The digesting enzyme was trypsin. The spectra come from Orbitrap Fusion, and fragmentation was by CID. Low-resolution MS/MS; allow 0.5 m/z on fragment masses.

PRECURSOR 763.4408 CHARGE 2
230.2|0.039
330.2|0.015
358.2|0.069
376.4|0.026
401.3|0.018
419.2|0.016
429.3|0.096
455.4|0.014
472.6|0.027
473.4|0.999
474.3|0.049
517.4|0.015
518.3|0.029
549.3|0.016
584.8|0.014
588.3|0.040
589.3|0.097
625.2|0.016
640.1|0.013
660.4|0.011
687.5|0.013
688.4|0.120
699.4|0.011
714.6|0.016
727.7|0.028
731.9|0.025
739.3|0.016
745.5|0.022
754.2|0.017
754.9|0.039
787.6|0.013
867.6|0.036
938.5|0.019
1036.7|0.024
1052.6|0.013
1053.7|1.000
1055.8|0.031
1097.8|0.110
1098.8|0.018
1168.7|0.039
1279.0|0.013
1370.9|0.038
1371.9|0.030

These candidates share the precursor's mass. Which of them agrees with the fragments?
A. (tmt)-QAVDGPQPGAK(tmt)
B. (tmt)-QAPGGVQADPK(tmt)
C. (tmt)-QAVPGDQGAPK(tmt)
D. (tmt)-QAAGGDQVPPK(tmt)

B, (tmt)-QAPGGVQADPK(tmt). Matches among the b and y ions: 7 for A, 16 for B, 10 for C and 9 for D.

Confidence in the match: high, 99%
Identified fragments:
| m/z | ion |
|---|---|
| 376.4 | y1 |
| 473.4 | y2 |
| 588.3 | y3 |
| 472.6 | y7(2+) |
| 1097.8 | y9 |
| 1168.7 | y10 |
| 429.3 | b2 |
| 867.6 | b7 |
| 938.5 | b8 |
| 1053.7 | b9 |
| 1036.7 | b9-NH3 |
| 330.2 | a1 |
| 401.3 | a2 |
| 474.3 | y2 M+1 |
| 1098.8 | y9 M+1 |